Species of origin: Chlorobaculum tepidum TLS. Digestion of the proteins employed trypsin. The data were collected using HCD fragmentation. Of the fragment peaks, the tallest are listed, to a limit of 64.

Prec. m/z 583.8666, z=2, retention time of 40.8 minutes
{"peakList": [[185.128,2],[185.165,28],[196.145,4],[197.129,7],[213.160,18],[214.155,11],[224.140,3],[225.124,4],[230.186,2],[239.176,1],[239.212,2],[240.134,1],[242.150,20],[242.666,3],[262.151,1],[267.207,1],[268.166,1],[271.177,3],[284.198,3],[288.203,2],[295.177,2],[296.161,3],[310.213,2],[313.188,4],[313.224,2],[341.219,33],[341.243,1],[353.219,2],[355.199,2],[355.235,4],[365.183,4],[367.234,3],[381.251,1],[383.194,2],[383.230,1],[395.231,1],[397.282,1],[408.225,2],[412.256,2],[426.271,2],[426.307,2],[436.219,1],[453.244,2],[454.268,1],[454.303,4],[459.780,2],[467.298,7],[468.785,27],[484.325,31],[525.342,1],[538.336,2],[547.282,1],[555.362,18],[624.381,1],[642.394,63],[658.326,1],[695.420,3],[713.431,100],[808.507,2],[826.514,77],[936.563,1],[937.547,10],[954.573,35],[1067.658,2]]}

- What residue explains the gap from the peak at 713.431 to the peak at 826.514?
  A difference of 113.083 is observed; it matches leucine or isoleucine (L/I), residue mass 113.084.

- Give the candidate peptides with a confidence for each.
  #1 VLQLASAPVIR (prob. 99%)

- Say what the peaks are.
  288.203 is y2+; 484.325 is y4+; 555.362 is y5+; 642.394 is y6+; 713.431 is y7+; 826.514 is y8+; 954.573 is y9+; 1067.658 is y10+; 213.160 is b2+; 341.219 is b3+; 454.303 is b4+; 525.342 is b5+; 271.177 is y2-NH3+; 467.298 is y4-NH3+; 538.336 is y5-NH3+; 624.381 is y6-H2O+; 313.188 is y6-NH3++; 695.420 is y7-H2O+; 808.507 is y8-H2O+; 936.563 is y9-H2O+; 937.547 is y9-NH3+; 468.785 is y9-H2O++; 185.165 is a2+; 313.224 is a3+; 426.307 is a4+; 185.128 is int. LA; 197.129 is int. PV; 214.155 is int. LQ-CO; 242.150 is int. LQ; 268.166 is int. APV; 310.213 is int. PVI; 355.199 is int. SAPV; 355.235 is int. LQL; 381.251 is int. APVI; 426.271 is int. LQLA

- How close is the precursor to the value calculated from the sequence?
  Theoretical m/z = 583.8664, thus error = +0.3 ppm.

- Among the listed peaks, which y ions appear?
  y2, y4, y5, y6, y7, y8, y9 and y10.

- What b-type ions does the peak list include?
  b2, b3, b4 and b5.

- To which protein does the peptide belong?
  N-acetylmuramoyl-L-alanine amidase (amiB, Q8KGB4), residues 84 to 94.